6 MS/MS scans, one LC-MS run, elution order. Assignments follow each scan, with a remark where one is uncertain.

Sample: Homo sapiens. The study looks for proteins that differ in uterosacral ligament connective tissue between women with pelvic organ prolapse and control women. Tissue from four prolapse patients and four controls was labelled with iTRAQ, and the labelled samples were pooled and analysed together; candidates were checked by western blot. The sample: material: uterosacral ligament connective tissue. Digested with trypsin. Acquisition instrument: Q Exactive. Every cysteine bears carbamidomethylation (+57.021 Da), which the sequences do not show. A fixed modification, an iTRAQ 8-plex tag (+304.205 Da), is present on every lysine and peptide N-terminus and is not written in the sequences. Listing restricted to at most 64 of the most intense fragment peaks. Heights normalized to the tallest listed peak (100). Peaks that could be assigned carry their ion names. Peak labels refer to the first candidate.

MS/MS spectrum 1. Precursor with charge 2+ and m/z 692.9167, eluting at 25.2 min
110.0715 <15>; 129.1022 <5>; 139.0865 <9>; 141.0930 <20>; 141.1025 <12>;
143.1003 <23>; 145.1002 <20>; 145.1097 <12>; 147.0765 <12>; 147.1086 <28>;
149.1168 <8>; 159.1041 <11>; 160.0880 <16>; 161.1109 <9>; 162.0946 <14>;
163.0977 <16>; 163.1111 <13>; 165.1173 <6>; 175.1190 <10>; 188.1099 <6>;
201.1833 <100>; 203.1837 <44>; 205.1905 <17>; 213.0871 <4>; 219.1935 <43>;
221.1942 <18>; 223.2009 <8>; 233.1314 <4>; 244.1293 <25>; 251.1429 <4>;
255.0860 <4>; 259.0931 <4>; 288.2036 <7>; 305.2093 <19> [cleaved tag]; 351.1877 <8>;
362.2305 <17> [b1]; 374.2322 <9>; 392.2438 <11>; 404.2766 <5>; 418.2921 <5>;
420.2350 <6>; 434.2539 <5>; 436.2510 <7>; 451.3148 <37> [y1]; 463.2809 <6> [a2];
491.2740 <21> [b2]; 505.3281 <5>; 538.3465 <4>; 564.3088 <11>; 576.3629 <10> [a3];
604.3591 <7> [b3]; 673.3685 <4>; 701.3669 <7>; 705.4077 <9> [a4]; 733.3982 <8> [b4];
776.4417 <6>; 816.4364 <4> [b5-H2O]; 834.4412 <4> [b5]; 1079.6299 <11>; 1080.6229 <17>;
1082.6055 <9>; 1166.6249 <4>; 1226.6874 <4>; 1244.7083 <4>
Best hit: GEIETVK with an M+1 precursor
P(correct): 0.80

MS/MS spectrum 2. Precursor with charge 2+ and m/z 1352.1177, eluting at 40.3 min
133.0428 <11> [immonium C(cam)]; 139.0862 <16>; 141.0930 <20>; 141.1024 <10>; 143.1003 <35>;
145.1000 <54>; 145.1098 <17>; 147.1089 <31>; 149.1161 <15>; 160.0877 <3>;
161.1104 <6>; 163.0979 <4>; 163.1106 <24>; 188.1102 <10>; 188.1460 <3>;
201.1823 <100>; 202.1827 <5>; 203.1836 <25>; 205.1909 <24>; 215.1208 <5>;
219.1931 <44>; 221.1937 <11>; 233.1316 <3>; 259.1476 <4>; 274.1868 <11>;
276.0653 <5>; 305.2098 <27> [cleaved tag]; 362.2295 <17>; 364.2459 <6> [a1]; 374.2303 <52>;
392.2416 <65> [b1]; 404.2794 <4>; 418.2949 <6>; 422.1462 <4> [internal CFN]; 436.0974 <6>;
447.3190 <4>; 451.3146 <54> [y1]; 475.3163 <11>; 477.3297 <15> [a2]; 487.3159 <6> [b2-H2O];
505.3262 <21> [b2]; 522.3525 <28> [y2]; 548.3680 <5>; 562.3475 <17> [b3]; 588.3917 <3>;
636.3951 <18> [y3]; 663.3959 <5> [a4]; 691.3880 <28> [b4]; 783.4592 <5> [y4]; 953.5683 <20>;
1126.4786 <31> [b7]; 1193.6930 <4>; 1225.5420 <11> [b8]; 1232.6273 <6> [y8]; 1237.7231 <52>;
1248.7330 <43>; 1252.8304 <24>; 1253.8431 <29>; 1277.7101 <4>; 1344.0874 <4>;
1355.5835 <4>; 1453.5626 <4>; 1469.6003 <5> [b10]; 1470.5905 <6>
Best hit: SLGECCDVEDSTTCFNAK with an M+2 precursor
P(correct): 0.99
Calculated monoisotopic mass: 2700.2291 Da
Protein match: Vitamin D-binding protein (GC, P02774)

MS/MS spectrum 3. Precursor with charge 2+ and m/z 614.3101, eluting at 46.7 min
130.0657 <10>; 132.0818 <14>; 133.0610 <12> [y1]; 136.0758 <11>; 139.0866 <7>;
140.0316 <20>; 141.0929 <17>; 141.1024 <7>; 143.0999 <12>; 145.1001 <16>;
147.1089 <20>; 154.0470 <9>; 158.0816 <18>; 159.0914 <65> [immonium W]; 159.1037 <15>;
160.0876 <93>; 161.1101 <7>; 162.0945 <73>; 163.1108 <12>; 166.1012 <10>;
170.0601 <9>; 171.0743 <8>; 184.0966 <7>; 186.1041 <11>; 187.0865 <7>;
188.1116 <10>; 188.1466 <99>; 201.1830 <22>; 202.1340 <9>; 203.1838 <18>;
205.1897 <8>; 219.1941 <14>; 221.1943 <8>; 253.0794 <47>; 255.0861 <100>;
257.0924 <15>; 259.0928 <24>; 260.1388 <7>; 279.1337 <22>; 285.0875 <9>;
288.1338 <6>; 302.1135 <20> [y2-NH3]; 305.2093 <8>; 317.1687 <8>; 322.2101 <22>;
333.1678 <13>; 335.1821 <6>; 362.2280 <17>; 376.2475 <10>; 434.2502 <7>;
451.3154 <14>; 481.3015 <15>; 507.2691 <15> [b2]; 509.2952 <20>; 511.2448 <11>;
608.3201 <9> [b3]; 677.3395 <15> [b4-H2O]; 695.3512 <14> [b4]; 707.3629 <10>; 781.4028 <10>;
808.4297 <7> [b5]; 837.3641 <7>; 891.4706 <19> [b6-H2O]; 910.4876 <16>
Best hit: SDTSLTWN
P(correct): 0.65

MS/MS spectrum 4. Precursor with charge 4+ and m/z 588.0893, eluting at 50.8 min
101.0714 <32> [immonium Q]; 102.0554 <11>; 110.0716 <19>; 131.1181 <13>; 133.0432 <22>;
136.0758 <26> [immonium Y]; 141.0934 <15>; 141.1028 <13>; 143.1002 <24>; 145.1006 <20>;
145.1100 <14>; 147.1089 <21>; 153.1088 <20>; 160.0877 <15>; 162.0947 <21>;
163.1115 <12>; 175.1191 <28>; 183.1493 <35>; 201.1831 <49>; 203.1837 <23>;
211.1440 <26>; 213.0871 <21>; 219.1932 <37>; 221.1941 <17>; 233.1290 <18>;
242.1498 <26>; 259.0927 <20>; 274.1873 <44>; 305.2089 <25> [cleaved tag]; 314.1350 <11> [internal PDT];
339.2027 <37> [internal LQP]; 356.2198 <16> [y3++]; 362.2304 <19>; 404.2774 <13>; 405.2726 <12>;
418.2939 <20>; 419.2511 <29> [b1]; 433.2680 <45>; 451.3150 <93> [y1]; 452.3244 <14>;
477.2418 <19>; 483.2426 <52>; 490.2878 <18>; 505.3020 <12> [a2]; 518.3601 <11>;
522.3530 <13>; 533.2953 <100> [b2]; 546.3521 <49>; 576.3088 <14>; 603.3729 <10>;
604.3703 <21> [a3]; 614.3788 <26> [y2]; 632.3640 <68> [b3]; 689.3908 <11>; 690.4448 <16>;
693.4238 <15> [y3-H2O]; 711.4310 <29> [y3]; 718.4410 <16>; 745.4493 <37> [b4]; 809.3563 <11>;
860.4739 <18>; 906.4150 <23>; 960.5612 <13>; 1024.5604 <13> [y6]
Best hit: NNVILQPLQPDTPYK with an M+1 precursor
P(correct): 0.95
Calculated monoisotopic mass: 2347.3361 Da
Protein match: Collagen alpha-1(XII) chain (COL12A1, Q99715)

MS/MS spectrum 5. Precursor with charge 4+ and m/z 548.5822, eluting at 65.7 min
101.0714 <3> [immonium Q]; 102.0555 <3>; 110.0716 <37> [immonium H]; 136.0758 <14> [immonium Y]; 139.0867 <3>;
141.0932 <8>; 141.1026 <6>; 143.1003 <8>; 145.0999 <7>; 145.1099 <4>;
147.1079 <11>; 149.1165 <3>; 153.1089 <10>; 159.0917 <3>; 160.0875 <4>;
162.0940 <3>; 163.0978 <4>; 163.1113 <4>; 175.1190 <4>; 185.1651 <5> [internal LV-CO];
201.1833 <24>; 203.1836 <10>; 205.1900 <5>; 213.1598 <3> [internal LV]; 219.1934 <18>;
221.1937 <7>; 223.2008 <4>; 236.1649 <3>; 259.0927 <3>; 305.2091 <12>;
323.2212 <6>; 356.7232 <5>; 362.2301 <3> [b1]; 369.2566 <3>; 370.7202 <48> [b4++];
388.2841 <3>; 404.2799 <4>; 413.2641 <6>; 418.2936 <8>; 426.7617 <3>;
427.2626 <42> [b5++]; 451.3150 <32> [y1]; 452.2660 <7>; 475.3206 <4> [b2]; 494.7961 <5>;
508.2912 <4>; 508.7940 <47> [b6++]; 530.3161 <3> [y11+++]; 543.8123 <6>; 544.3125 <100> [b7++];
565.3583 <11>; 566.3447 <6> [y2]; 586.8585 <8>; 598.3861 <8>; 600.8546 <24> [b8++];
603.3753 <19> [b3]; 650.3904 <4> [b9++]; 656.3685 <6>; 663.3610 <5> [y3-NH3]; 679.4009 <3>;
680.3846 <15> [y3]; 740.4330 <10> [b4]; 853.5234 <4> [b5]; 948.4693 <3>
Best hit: GLQHLYALVLVNN(+0.98)K
P(correct): 0.70
Lower-ranked matches: GLQHLYALVLVN(+0.98)NK (confidence 0.25)
Localization is not certain.
Protein match: Biglycan (BGN, P21810)

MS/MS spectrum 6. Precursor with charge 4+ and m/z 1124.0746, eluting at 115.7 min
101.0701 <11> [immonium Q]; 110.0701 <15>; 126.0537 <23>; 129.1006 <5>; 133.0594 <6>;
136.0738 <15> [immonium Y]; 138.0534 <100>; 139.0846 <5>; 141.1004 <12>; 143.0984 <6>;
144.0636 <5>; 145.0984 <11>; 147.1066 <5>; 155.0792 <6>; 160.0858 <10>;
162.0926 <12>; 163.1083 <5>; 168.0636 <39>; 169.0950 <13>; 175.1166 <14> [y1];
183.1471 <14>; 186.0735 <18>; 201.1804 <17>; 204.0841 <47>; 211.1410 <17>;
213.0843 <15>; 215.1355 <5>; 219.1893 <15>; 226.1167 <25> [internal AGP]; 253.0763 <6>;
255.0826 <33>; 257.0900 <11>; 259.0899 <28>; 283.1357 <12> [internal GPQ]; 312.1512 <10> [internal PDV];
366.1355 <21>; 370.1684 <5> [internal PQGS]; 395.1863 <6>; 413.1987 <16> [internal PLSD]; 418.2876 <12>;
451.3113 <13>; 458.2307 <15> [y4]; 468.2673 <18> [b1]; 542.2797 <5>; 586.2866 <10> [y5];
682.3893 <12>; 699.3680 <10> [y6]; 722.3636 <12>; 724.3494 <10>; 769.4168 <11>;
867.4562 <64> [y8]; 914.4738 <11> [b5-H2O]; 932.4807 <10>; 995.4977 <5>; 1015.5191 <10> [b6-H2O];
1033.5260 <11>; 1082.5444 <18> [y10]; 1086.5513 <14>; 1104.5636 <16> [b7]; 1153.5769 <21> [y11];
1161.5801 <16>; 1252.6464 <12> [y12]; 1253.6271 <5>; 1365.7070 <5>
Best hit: YTLSYTAGPQGSPLSDPDVQITGNNIMLVASQPALQGPER with an M+3 precursor
P(correct): 0.45
Lower-ranked matches: YTLSYTAGPQGSPLSDPDVQITGNN(+0.98)IMLVASQPALQGPER with an M+2 precursor (confidence 0.05); YTLSYTAGPQGSPLSDPDVQITGN(+0.98)NIMLVASQPALQGPER with an M+2 precursor (confidence 0.05)
Either deamidation, or the instrument picked a heavier isotope.